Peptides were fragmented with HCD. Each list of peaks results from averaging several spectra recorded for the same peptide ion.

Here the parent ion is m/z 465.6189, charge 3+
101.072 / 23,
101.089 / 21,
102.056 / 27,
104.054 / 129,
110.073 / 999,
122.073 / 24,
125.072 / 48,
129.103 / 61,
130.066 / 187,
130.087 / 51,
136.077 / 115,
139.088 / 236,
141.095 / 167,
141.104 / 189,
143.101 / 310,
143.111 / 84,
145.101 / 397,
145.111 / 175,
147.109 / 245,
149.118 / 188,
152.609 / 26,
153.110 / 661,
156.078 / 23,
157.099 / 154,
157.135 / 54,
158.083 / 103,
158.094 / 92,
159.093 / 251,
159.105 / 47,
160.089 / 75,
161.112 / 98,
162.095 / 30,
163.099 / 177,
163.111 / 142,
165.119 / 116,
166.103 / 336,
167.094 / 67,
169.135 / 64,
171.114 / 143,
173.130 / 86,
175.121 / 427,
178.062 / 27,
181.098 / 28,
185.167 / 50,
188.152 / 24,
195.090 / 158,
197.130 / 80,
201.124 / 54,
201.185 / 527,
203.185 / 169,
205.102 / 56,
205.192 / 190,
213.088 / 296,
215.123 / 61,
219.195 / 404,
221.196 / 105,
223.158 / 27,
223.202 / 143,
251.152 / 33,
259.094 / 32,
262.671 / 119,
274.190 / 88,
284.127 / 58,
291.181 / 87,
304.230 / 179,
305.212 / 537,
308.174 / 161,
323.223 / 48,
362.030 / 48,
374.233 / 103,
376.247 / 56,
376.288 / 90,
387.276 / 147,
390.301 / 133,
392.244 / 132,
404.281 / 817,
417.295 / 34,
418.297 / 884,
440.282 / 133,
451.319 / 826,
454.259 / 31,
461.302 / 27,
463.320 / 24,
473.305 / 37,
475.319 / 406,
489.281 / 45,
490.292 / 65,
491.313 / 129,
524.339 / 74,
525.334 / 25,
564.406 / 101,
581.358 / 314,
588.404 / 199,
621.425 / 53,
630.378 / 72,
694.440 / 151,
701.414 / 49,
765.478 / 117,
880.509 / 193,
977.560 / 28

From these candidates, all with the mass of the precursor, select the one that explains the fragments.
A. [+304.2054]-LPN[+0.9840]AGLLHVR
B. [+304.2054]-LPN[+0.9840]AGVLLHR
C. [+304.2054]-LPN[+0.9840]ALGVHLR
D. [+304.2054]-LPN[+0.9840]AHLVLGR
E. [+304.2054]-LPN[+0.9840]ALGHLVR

Option: E; peptide: [+304.2054]-LPN[+0.9840]ALGHLVR.

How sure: firm, 99%
Matched peaks: 110.073: imm H | 158.094: y1-NH3 | 175.121: y1 | 262.671: y4++ | 274.190: y2 | 284.127: int. PN[+0.9840]A | 291.181: y5++ | 305.212: intact tag | 308.174: int. LGH | 387.276: y3 | 390.301: a1 | 418.297: b1 | 489.281: y9++ | 524.339: y4 | 525.334: y4 13C | 581.358: y5 | 630.378: b3 | 694.440: y6 | 701.414: b4 | 765.478: y7 | 880.509: y8 | 977.560: y9